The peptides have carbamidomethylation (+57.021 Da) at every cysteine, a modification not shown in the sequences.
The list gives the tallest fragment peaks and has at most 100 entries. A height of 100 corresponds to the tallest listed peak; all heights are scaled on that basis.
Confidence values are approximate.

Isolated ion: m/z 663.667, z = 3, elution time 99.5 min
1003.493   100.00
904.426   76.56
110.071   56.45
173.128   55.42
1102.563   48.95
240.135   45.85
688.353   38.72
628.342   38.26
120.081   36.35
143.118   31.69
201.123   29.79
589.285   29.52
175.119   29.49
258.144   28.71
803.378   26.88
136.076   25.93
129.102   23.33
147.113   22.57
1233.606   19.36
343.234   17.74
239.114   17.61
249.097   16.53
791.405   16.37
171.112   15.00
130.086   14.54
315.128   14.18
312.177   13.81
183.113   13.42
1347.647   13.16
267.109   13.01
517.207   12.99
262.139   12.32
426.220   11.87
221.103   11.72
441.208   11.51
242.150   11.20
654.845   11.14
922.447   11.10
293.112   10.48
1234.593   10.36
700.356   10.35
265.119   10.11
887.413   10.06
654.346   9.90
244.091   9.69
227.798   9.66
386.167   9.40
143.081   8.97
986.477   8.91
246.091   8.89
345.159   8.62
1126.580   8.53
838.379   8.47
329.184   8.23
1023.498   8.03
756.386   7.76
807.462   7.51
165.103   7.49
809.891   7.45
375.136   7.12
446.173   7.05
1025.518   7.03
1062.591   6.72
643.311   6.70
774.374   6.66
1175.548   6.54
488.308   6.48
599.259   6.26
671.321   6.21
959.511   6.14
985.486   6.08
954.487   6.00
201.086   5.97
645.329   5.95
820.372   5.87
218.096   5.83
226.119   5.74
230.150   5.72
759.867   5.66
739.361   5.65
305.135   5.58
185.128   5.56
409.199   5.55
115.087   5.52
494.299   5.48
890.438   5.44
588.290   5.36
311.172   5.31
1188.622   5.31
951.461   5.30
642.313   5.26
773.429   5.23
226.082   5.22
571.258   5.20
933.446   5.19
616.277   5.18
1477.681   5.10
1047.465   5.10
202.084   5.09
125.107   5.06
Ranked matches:
1. LSGIAAENMVVTDVYNHR, 99%
Modified residues: none
Matched intensity: 61%
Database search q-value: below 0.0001
Species: Mus musculus
Stretches of unproven order: L1-S2, A5-E7
What each peak is:
immonium H: 110.071
AA-CO internal: 115.087
immonium Y: 136.076
AA internal: 143.081
GI-CO internal: 143.118
GI internal: 171.112
a(2): 173.128
y(1): 175.119
b(2)-H2O: 183.113
IA internal: 185.128
AE internal: 201.086
b(2): 201.123
NM-CO internal: 218.096
EN-H2O internal: 226.082
a(3): 230.150
b(3)-H2O: 240.135
GIA internal: 242.150
EN internal: 244.091
NM internal: 246.091
b(3): 258.144
y(2): 312.177
AEN internal: 315.128
SGIA internal: 329.184
NMV internal: 345.159
ENM internal: 375.136
AAEN internal: 386.167
y(3): 426.220
AENM internal: 446.173
y(4): 589.285
y(5)-NH3: 671.321
y(5): 688.353
b(8)-NH3: 739.361
b(8): 756.386
y(6): 803.378
y(14)^2: 809.891
y(7): 904.426
y(8)-H2O: 985.486
y(8)-NH3: 986.477
y(8): 1003.493
y(9): 1102.563
y(10): 1233.606
y(11): 1347.647

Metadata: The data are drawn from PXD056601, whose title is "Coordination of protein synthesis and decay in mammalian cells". Origin (species): Mus musculus. Protein digestion was performed with trypsin. Instrument: Orbitrap Exploris 480, HCD.